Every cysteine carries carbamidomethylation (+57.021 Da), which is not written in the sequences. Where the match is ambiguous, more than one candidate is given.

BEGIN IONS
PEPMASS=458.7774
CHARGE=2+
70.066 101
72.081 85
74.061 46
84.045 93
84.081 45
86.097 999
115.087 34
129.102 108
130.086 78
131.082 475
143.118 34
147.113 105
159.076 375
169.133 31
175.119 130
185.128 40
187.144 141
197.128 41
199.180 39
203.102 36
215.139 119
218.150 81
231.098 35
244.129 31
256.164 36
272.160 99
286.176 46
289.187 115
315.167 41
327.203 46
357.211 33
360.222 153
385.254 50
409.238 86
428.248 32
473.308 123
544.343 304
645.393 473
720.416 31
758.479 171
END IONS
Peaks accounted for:
147.11  y1
218.15  y2
289.19  y3
360.22  y4
473.31  y5
544.34  y6
645.39  y7
758.48  y8
159.08  b2
272.16  b3
129.10  y1-H2O
130.09  y1-NH3
131.08  a2
185.13  internal AL
187.14  internal LT-CO
197.13  internal LT-H2O
215.14  internal LT
256.16  internal AIA
286.18  internal ALT
327.20  internal AIAA
357.21  internal ALTA
74.06  imm. T
84.08  imm. K-NH3
86.10  imm. L/I
Interpretation: SALTAIAAAK [0.99]
Modifications: none; Elemental formula: C40H73N11O13; Calculated mass: 915.5389 Da; Precursor error: +1.4 ppm; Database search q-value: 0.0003; Taxon: Verticillium dahliae; Neutral mass: 915.540 Da

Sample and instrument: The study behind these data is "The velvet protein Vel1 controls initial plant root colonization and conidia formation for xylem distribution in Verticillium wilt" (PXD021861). The analysed material came from Verticillium dahliae JR2. Experimental condition: strain: JR2; material: mycelium; medium: potato dextrose medium; time: 72 h growth; extract: GFP-Trap affinity pull-down. Protein digestion was performed with trypsin. Run on Q Exactive HF. Where isotope peaks gave a fragment's charge, it was converted to its singly charged m/z.